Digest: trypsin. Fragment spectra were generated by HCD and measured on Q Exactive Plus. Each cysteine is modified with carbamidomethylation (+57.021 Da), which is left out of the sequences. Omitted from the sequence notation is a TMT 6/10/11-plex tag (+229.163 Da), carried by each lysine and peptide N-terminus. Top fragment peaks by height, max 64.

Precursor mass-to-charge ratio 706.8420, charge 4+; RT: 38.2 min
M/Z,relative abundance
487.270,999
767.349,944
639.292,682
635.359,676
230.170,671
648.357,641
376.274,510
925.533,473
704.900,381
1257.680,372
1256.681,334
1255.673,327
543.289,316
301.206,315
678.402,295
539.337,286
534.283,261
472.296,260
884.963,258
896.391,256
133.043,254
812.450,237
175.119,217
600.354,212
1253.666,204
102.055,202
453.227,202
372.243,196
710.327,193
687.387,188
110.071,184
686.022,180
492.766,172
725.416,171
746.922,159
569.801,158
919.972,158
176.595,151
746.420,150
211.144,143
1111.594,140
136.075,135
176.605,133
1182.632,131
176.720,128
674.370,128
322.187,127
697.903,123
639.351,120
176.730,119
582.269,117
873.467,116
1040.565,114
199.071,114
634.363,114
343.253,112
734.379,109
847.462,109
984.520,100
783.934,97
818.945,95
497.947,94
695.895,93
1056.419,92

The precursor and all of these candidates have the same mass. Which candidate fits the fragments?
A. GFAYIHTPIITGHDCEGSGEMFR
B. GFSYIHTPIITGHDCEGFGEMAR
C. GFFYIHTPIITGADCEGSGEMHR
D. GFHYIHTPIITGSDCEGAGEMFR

Chosen: D (GFHYIHTPIITGSDCEGAGEMFR). Ion types: b and y; matched: 5 for A, 6 for B, 1 for C and 19 for D.

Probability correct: 99%
Fragment annotation: {"767.349": "y7", "639.292": "y5", "230.170": "whole tag", "648.357": "b9^2", "704.900": "b10^2", "543.289": "b7^2", "534.283": "b7-H2O^2", "884.963": "b14^2", "896.391": "y8", "133.043": "imm. C(cam)", "175.119": "y1", "102.055": "imm. E", "453.227": "y3", "710.327": "y6", "110.071": "imm. H", "492.766": "b6^2", "746.922": "b11-H2O^2 iso1", "746.420": "b11-H2O^2", "136.075": "imm. Y", "1182.632": "b8", "322.187": "y2", "639.351": "b9-H2O^2", "582.269": "y4", "734.379": "b4", "847.462": "b5", "984.520": "b6", "783.934": "b12^2", "695.895": "b10-H2O^2", "1056.419": "y9"}
Apparently also in the isolation window: AADLSWYK, charge 2, m/z 706.40; its peaks: b2 372.243, y1 376.274, b3 487.270, y2 539.337, b4 600.354, b5 687.387, y3 725.416, y4 812.450, b6 873.467, y5 925.533, y6 1040.565, y7 1111.594